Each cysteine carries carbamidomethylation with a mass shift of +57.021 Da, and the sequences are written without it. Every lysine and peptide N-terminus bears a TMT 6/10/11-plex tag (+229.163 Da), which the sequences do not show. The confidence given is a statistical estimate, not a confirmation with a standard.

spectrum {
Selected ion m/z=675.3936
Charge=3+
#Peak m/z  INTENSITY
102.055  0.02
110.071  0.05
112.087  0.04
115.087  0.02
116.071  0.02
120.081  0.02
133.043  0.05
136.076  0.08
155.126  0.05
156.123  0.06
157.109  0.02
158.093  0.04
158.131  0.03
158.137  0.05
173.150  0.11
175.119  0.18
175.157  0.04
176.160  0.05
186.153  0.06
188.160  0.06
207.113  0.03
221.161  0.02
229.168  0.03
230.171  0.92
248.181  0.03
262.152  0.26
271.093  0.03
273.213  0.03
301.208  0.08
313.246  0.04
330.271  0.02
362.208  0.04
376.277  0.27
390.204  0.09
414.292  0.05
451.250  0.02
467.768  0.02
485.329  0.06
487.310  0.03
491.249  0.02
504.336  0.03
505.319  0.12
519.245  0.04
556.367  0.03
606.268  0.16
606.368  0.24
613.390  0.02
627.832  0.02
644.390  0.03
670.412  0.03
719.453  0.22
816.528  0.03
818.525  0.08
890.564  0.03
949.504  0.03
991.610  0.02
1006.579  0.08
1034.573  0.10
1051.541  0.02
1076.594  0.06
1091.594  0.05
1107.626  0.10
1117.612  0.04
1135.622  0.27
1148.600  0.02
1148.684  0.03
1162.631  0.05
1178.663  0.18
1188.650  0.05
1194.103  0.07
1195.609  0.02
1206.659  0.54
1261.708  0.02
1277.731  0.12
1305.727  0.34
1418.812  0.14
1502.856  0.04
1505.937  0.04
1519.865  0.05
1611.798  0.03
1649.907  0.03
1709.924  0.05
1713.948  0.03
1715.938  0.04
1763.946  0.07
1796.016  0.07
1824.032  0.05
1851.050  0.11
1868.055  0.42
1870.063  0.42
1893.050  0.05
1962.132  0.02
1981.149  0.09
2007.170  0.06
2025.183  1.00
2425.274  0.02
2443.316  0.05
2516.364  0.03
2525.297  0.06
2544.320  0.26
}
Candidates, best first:
  CEKGTTAVLTEK	secure
Elemental formula: C79[13C]12H157N18[15N]3O27S
Theoretical neutral mass: 2023.1592 Da
Precursor mass error: -0.1 ppm
Explained intensity: 44%
Backbone bonds with an ion: 10 of 11
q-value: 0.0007
From protein: Proteasome subunit beta type-7 (PSMB7, Q99436)
Protein's organism: Homo sapiens
Neutral mass: 2023.159 Da
Stretches of unproven order: G4-T5
Annotation:
376.28  y1
505.32  y2
606.37  y3
719.45  y4
818.53  y5
1148.68  y9
1505.94  y10
390.20  b1
519.25  b2
1034.57  b5
1135.62  b6
1206.66  b7
1305.73  b8
1418.81  b9
1519.87  b10
487.31  y2-H2O
1117.61  b6-H2O
1188.65  b7-H2O
362.21  a1
491.25  a2
1006.58  a5
1107.63  a6
1178.66  a7
1277.73  a8
102.06  Imm-E
133.04  Imm-C(cam)
230.17  intact tag

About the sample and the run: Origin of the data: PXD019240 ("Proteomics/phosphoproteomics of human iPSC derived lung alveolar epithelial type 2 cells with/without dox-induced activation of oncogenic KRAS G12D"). The sample is from Homo sapiens. Conditions of this sample: strain: iPSC line with NKX2-1 GFP and SFTPC tdTomato reporters; material: iPSC-derived alveolar epithelial type 2 cells; genotype: doxycycline-inducible KRAS G12D in AAVS1; extract: whole proteome; tmt mix: doxycycline vs vehicle. Digestion was done with trypsin. What were the spectra measured on? Q Exactive HF-X. The software merged each recognised isotope cluster into one peak at charge 1.